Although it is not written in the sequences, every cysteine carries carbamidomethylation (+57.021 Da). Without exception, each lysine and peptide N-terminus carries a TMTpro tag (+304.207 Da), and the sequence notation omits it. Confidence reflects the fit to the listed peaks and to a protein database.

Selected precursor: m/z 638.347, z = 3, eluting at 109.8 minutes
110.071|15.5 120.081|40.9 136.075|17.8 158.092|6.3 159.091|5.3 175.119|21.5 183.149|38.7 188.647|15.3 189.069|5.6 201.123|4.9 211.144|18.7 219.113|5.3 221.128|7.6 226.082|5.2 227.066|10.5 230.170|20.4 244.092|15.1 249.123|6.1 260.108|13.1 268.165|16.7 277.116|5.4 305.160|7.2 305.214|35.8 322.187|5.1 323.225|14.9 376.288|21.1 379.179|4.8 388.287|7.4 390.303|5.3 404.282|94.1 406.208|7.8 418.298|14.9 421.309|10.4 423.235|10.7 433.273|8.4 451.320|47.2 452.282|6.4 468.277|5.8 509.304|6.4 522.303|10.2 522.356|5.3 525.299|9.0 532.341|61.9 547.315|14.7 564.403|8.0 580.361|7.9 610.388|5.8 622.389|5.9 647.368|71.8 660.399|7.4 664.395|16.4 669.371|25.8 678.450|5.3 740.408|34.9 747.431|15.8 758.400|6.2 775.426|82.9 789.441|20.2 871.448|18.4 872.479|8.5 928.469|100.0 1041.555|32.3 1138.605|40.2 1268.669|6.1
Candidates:
#1 VQDQPLGMAFVTFR (confidence 99%)
Elemental formula: C81[13C]7H138N20[15N]2O23S | Bond coverage: 13 of 13 | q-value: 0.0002 | Source protein: Mechanosensitive cation channel TMEM63A (Tmem63a, Q91YT8) | Organism: Mus musculus
Peak labels:
110.071|15.5[n/a] 120.081|40.9[immonium F] 136.075|17.8[n/a] 158.092|6.3[y1-NH3] 159.091|5.3[n/a] 175.119|21.5[y1] 183.149|38.7[PL-CO internal] 188.647|15.3[n/a] 189.069|5.6[GM internal] 201.123|4.9[VT internal] 211.144|18.7[PL internal] 219.113|5.3[AF internal] 221.128|7.6[TF-CO internal] 226.082|5.2[n/a] 227.066|10.5[n/a] 230.170|20.4[n/a] 244.092|15.1[QD internal] 249.123|6.1[TF internal] 260.108|13.1[GMA internal] 268.165|16.7[PLG internal] 277.116|5.4[n/a] 305.160|7.2[y2-NH3] 305.214|35.8[cleaved tag] 322.187|5.1[y2] 323.225|14.9[n/a] 376.288|21.1[a1] 379.179|4.8[n/a] 388.287|7.4[n/a] 390.303|5.3[n/a] 404.282|94.1[b1] 406.208|7.8[y3-NH3] 418.298|14.9[n/a] 421.309|10.4[n/a] 423.235|10.7[y3] 433.273|8.4[n/a] 451.320|47.2[n/a] 452.282|6.4[n/a] 468.277|5.8[n/a] 509.304|6.4[n/a] 522.303|10.2[y4] 522.356|5.3[n/a] 525.299|9.0[n/a] 532.341|61.9[b2] 547.315|14.7[n/a] 564.403|8.0[n/a] 580.361|7.9[n/a] 610.388|5.8[n/a] 622.389|5.9[n/a] 647.368|71.8[b3] 660.399|7.4[n/a] 664.395|16.4[n/a] 669.371|25.8[y5] 678.450|5.3[n/a] 740.408|34.9[y6] 747.431|15.8[a4] 758.400|6.2[b4-NH3] 775.426|82.9[b4] 789.441|20.2[n/a] 871.448|18.4[y7] 872.479|8.5[b5] 928.469|100.0[y8] 1041.555|32.3[y9] 1138.605|40.2[y10] 1268.669|6.1[n/a]

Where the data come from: Sample: Mus musculus. The sample: material: chondrocytes; extract: total protein (unenriched); fraction: 01. Cleavage enzyme: trypsin. MS used: Orbitrap Fusion Lumos.